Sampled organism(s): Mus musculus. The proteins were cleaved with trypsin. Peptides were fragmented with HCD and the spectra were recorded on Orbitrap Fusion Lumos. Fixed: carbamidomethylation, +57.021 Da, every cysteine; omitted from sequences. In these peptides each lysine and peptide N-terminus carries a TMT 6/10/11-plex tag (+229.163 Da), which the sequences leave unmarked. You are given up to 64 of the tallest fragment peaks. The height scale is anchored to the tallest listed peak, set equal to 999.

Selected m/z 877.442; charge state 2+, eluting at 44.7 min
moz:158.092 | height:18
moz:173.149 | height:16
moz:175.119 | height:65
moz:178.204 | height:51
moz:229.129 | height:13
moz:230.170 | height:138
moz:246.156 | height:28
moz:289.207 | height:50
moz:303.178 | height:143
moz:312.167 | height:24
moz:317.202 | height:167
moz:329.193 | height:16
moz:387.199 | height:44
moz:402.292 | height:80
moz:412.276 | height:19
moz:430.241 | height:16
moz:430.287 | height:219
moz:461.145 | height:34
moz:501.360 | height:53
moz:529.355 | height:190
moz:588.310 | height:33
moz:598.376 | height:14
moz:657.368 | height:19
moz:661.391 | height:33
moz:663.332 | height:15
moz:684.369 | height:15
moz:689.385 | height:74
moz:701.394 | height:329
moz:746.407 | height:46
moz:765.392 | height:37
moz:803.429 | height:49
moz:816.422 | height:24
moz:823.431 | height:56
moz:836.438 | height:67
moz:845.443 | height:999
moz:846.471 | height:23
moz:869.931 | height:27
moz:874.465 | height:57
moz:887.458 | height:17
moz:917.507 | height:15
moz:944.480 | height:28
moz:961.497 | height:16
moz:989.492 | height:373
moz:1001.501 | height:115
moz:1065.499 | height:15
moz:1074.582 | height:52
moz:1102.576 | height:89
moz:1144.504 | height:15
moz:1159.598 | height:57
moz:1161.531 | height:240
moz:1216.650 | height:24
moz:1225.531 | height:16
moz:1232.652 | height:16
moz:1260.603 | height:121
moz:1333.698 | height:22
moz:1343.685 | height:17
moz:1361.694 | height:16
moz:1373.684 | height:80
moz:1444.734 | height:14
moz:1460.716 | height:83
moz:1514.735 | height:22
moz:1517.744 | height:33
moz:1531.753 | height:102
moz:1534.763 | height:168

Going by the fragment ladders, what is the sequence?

The neutral mass calculated from the precursor m/z 877.442 and charge 2+ is 1752.869 Da.

y fragments, read from the C-terminus, starting with one water and one proton (19.018):
y1 175.119: +156.101 = R
y2 246.156: +71.037 = A
y? 765.392: +519.236 = residues left unassigned
y? 1065.499: +300.107 = a gap (could be H + Y, or N + W, in either order)
y? 1225.531: +160.032 = C(+57.02)
Mass difference, last y ion to MH+: 528.35 = a gap (could be L/I + W, after taking off the terminal +229.16, in either order)

b series, N-terminal end first, starting from the mass of a proton (1.007):
b1 317.202: +316.195 = S with the terminal +229.16
b2 430.287: +113.085 = L/I
b3 529.355: +99.068 = V
b4 689.385: +160.030 = C(+57.02)
b5 746.407: +57.022 = G
b6 803.429: +57.022 = G
b7 874.465: +71.036 = A
b8 989.492: +115.027 = D
b9 1102.576: +113.084 = L/I
b10 1159.598: +57.022 = G
b12 1361.694: +202.096 = a gap (could be A + M, or T + T, in either order)
Step from the last b ion to MH+ less water: 374.17 = residues left unassigned

Given the precursor mass, the b ion at 1361.694 and the y ion at 246.156 break bonds that are 147.03 apart: M(+15.99)

These singly charged ions give only part of the sequence: SLVCGGADLG[202.096 Da]M(ox)AR. I and L are not distinguished.

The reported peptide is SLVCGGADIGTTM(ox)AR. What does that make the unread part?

Gap 202.096 -> TT (202.095)
Whole peptide: calculated 1752.870 Da, measured 1752.869.

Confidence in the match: 99%
Interpreted peaks: 175.12 -> y1 +R, 246.16 -> y2 +A, 765.39 -> y7, 1065.50 -> y11, 1225.53 -> y12 +C, 317.20 -> b1 +S, 430.29 -> b2 +L, 529.36 -> b3 +V, 689.39 -> b4 +C, 746.41 -> b5 +G, 803.43 -> b6 +G, 874.47 -> b7 +A, 989.49 -> b8 +D, 1102.58 -> b9 +I, 1159.60 -> b10 +G, 1361.69 -> b12 +TT, 158.09 -> y1-NH3, 229.13 -> y2-NH3, 329.19 -> y3-CH4SO, 430.24 -> y4-CH4SO, 588.31 -> y6-CH4SO, 701.39 -> y7-CH4SO, 816.42 -> y8-CH4SO, 887.46 -> y9-CH4SO, 944.48 -> y10-CH4SO, 1001.50 -> y11-CH4SO, 1161.53 -> y12-CH4SO, 1260.60 -> y13-CH4SO, 1373.68 -> y14-CH4SO, 412.28 -> b2-H2O, 1343.69 -> b12-H2O, 1444.73 -> b13-CH4SO, 289.21 -> a1, 402.29 -> a2, 501.36 -> a3, 661.39 -> a4, 846.47 -> a7, 961.50 -> a8, 1074.58 -> a9, 1333.70 -> a12, 845.44 -> precursor-CH4SO++, 230.17 -> cleaved tag